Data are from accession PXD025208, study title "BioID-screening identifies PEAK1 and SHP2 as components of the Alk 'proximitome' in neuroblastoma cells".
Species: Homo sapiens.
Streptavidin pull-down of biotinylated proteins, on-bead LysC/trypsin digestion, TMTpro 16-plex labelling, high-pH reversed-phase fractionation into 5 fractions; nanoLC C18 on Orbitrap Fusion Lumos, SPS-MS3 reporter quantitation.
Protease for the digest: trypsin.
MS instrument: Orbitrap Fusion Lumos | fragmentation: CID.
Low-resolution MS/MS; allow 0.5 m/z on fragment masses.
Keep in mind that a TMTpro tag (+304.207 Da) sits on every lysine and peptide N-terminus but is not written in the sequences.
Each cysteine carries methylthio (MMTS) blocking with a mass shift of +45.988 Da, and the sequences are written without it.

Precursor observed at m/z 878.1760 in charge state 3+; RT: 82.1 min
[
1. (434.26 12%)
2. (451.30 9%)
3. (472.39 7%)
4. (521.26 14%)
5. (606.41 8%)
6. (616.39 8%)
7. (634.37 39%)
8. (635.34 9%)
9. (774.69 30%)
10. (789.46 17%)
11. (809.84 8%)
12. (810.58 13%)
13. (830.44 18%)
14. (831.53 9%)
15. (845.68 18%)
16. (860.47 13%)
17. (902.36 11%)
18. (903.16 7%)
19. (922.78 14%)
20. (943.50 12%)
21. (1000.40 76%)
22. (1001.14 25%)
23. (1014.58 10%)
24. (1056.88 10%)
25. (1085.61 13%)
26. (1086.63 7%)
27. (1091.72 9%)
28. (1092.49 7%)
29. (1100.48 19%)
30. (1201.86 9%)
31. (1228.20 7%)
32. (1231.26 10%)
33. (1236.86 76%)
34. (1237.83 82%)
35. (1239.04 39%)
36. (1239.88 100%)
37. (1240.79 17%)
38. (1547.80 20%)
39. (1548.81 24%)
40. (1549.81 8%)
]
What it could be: {"ESLPVIAAPSMWTRPQIK": "very high, 99%"}
Modifications: only the fixed ones; Precursor mass error: -0.2 ppm; Explained intensity: 47%; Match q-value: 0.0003; Precursor neutral mass: 2631.506 Da
What each peak is: 1000.40 -> y15(2+); 634.37 -> b3; 774.69 -> y10(2+); 1547.80 -> y10; 1100.48 -> y17(2+); 830.44 -> b5; 845.68 -> y12(2+); 789.46 -> y4; 521.26 -> b2; 922.78 -> b14(2+); 1085.61 -> b8; 434.26 -> b1; 943.50 -> b6; 902.36 -> y13(2+); 1014.58 -> b7; 1056.88 -> y16(2+); 1091.72 -> b17(2+); 831.53 -> b5 M+1; 451.30 -> y1; 809.84 -> y11(2+); 616.39 -> b3-18; 606.41 -> a3; 1086.63 -> b8 M+1; 472.39 -> b6(2+)